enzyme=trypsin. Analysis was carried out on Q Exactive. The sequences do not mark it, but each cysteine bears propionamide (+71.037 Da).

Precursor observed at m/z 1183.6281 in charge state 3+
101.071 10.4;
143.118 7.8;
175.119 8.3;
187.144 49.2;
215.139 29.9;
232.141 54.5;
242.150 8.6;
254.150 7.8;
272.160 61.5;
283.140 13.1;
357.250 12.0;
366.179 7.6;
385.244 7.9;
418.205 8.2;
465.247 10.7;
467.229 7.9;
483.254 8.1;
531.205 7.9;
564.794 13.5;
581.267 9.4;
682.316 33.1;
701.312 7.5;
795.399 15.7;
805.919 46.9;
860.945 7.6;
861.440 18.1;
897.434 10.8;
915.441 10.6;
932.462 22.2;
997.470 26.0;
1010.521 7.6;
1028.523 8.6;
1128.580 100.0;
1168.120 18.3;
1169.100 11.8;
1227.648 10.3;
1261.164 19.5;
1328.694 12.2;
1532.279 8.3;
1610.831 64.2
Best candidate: TLGLTGDEQISVGGLQQLQPGQTVPVHITYADGR (confidence 0.90)
Formula: C154H250N44O52 | Mass error: +10.0 ppm | Backbone bonds with an ion: 17 of 33 | Observed mass: 3547.862 Da | Residues whose order the peaks leave open: T1-L2, G6-Q9, S11-V12, G13-Q19, P20-T23, P25-V26, A31-D32
Fragment matches: 101.07 -> imm(Q), 175.12 -> y1, 187.14 -> a2, 215.14 -> b2, 232.14 -> y2, 242.15 -> internal QI, 254.15 -> b3-H2O, 272.16 -> b3, 283.14 -> internal QPG, 357.25 -> a4, 385.24 -> b4, 418.21 -> y4, 483.25 -> internal PGQTV, 564.79 -> y10++, 581.27 -> y5, 682.32 -> y6, 795.40 -> y7, 805.92 -> y15++, 860.95 -> y16-H2O++, 861.44 -> y16-NH3++, 897.43 -> b9-H2O, 915.44 -> b9, 932.46 -> y8, 1010.52 -> b10-H2O, 1028.52 -> b10, 1128.58 -> y10, 1168.12 -> y22++, 1227.65 -> y11, 1261.16 -> y24++, 1532.28 -> y29++, 1610.83 -> y15